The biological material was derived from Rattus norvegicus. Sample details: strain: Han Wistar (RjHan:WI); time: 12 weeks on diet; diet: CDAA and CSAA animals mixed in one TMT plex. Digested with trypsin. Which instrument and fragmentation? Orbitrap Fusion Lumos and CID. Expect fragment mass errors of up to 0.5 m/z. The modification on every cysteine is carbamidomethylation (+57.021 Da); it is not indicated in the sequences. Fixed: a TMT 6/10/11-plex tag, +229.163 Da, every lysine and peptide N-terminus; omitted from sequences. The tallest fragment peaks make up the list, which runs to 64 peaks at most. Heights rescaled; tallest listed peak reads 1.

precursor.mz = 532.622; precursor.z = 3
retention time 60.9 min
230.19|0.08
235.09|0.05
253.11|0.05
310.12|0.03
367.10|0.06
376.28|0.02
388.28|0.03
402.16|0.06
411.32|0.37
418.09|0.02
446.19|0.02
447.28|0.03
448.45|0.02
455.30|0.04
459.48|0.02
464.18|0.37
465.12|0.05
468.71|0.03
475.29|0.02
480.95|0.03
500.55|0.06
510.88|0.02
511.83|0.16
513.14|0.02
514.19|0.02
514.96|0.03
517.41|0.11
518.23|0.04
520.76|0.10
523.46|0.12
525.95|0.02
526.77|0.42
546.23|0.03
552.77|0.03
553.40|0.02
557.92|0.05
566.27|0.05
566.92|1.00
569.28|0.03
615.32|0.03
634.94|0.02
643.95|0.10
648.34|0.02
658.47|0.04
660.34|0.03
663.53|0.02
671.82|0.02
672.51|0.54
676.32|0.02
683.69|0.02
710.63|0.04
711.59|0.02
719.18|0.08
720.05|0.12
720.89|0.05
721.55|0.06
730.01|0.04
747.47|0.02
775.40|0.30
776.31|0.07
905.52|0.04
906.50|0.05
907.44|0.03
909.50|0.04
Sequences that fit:
1. ASGTNDKPGGPH, 0.99
Molecular formula: C62[13C]8H112N18[15N]2O22 | Cleavages seen: 7 of 11 | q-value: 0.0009 | Protein's organism: Rattus norvegicus | Cleavage: one end was not made by the enzyme
Assignments: y_2 (253.11), y_3 (310.12), y_4 (367.10), y_5 (464.18), y_6++ (411.32), y_7++ (468.71), y_8++ (525.95), b_4 (546.23), b_5 (660.34), b_6 (775.40), b_7++ (566.92), b_8++ (615.32), b_9++ (643.95), b_10++ (672.51), p-H2O+++ (526.77), y_5 isotope (465.12), b_6 isotope (776.31)